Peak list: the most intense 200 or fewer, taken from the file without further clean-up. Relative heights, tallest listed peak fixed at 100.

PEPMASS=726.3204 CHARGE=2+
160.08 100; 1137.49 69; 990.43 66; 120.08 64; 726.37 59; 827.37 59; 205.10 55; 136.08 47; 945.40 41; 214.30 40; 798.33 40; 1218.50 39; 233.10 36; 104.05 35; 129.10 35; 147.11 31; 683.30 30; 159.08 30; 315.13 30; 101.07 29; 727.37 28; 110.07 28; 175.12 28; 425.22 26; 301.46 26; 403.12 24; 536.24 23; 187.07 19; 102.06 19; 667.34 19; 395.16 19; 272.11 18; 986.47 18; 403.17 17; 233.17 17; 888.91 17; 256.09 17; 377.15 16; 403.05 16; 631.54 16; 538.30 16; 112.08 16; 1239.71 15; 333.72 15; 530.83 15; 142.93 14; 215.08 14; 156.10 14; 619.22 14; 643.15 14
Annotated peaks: 175.12 = y(1) +R | 425.22 = y(3) +SY | 538.30 = y(4) +L | 667.34 = y(5) +E | 827.37 = y(6) +C(+57.02) | 990.43 = y(7) +Y | 1137.49 = y(8) +F | 187.07 = b(2) +DA | 315.13 = b(3) +Q | 159.08 = a(2) | 101.07 = Q immonium | 102.06 = E immonium | 120.08 = F immonium | 136.08 = Y immonium
Assignment: DAQFYC(+57.02)ELSYR [probable, 90%]
Mods: carbamidomethylation on C6 | Backbone bonds with an ion: 8 of 10 | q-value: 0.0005 | Precursor neutral mass: 1450.626 Da | Order taken from the database: D1-A2, S9-Y10

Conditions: Sample from Sus scrofa domesticus. Peptides were produced with trypsin as the protease. The peptide ions were fragmented by HCD; the mass spectrometer was Q Exactive HF.